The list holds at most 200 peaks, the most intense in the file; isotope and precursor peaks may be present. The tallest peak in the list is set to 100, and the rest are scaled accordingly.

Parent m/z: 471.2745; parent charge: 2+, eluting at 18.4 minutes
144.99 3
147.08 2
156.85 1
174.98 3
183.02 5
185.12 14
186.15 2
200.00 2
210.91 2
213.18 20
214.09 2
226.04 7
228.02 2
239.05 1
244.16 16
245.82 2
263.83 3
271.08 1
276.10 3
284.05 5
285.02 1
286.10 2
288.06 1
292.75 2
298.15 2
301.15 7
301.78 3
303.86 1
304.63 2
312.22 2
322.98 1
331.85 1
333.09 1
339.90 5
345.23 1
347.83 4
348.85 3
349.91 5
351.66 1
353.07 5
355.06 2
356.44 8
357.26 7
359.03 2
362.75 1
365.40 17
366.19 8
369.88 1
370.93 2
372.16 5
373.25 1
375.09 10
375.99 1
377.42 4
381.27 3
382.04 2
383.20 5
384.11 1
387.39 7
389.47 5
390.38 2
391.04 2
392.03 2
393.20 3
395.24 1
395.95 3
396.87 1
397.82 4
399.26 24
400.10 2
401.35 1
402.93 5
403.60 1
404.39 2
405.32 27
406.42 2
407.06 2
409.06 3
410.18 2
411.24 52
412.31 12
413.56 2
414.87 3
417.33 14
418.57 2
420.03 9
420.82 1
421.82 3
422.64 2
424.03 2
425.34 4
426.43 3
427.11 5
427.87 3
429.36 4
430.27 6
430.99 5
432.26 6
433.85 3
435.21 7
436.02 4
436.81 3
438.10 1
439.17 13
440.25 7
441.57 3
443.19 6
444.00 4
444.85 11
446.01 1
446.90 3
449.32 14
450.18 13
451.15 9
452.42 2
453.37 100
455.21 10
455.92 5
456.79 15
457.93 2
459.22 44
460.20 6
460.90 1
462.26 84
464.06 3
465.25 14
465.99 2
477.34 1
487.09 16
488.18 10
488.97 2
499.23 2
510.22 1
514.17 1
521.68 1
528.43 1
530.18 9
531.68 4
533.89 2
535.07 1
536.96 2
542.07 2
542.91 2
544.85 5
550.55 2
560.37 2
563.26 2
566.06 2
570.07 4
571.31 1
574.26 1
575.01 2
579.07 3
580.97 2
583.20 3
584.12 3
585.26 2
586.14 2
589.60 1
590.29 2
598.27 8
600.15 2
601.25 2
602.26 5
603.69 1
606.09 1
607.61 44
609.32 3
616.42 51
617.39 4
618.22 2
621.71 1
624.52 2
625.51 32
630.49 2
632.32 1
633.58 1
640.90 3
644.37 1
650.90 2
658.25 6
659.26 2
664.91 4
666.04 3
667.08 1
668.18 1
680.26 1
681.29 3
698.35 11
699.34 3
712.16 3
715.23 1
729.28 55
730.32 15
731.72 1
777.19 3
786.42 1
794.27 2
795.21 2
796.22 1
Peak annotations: 244.16 -> y2+ +PK, 372.16 -> y3+ +Q, 530.18 -> y5+ +SA, 729.28 -> y7+ +AQ, 365.40 -> y7++, 213.18 -> b2+ +LV, 499.23 -> b5+ +AQS, 698.35 -> b7+ +AQ, 185.12 -> a2+, 462.26 -> p-H2O++, 373.25 -> y3+ iso1, 699.34 -> b7+ iso1, 730.32 -> y7+ iso1
Interpretation: LVAQSAQPK
Confidence: 99%
Not ruled out: none
Molecular formula: C41H72N12O13; Precursor error: +0.3 ppm; Cleavages seen: 5 of 8; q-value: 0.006; From protein: Nicotinate phosphoribosyltransferase (nprt-1, Q95XX1); Position in protein: 414-422; Precursor neutral mass: 940.534 Da; Order not shown by the fragments: L1-V2, A3-Q4, P8-K9

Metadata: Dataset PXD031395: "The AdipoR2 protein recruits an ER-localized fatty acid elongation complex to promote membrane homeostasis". The study's record names Caenorhabditis elegans and Homo sapiens. Sample conditions: material: whole worms; extract: anti-HA immunoprecipitate; method: Orbitrap Fusion, CID ion trap. The sample was digested using trypsin. For these spectra the fragmentation method was CID. MS2 resolution: low (0.5 m/z tolerance).